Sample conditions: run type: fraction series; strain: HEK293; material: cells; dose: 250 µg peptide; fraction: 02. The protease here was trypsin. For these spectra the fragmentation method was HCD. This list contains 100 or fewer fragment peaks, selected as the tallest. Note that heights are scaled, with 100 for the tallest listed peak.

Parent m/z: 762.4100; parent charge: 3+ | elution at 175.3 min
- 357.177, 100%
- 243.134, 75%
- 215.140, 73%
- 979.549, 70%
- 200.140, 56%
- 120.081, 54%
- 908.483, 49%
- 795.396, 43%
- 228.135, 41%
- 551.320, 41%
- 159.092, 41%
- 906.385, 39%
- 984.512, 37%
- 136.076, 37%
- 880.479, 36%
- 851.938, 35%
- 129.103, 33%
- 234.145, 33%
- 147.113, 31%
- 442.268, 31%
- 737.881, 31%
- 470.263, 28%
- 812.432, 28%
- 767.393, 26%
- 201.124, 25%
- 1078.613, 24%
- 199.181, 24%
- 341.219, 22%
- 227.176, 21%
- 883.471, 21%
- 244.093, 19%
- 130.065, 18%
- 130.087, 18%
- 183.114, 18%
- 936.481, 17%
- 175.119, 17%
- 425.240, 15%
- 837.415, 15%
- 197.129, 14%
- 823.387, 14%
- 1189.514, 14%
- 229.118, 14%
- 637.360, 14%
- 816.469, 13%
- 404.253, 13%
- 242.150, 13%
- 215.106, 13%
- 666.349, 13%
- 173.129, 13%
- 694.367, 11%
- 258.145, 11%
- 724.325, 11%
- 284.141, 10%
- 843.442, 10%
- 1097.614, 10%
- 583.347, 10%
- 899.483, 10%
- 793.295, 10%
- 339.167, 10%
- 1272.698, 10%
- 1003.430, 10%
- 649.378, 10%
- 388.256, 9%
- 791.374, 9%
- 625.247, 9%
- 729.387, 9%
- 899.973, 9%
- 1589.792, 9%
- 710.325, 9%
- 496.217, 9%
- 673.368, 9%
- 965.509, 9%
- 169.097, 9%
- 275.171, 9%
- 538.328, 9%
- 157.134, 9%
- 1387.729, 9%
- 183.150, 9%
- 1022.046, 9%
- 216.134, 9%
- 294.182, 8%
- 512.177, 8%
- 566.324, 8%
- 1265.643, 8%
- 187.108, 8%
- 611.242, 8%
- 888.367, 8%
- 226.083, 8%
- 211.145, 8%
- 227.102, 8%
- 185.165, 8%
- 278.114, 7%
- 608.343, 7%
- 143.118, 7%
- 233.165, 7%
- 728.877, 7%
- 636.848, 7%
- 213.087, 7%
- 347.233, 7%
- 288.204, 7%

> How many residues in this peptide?
21 residues long.

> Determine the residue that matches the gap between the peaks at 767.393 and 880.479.
The gap equals 113.086 and corresponds to leucine or isoleucine (L/I), which has a residue mass of 113.084.

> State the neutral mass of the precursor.
Multiplying (m/z − 1.00728) by 3 gives a neutral mass of 2284.208 Da.

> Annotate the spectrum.
m/z 147.113: y1
m/z 234.145: y2
m/z 347.233: y3
m/z 404.253: y4
m/z 551.320: y5
m/z 666.349: y6
m/z 767.393: y7
m/z 880.479: y8
m/z 979.549: y9
m/z 1078.613: y10
m/z 608.343: y11(2+)
m/z 1272.698: y12
m/z 636.848: y12(2+)
m/z 1387.729: y13
m/z 694.367: y13(2+)
m/z 737.881: y14(2+)
m/z 1589.792: y15
m/z 795.396: y15(2+)
m/z 851.938: y16(2+)
m/z 908.483: y17(2+)
m/z 1022.046: y19(2+)
m/z 243.134: b2
m/z 357.177: b3
m/z 470.263: b4
m/z 583.347: b5
m/z 129.103: y1-H2O
m/z 130.087: y1-NH3
m/z 216.134: y2-H2O
m/z 728.877: y14-H2O(2+)
m/z 899.483: y17-H2O(2+)
m/z 899.973: y17-NH3(2+)
m/z 339.167: b3-H2O
m/z 566.324: b5-NH3
m/z 215.140: a2
m/z 442.268: a4
m/z 173.129: int LS-CO
m/z 183.114: int LS-H2O
m/z 199.181: int IL-CO
m/z 200.140: int NI-CO
m/z 201.124: int LS
m/z 226.083: int EN-H2O
m/z 227.176: int IL
m/z 228.135: int NI
m/z 229.118: int LD
m/z 244.093: int EN
m/z 258.145: int GLS
m/z 341.219: int NIL
m/z 120.081: F immonium

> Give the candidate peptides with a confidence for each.
1) LENILLDSN[Deamidated]GHVVLTDFGLSK: probable

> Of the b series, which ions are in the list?
b2, b3, b4 and b5.

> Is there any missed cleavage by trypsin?
None were missed.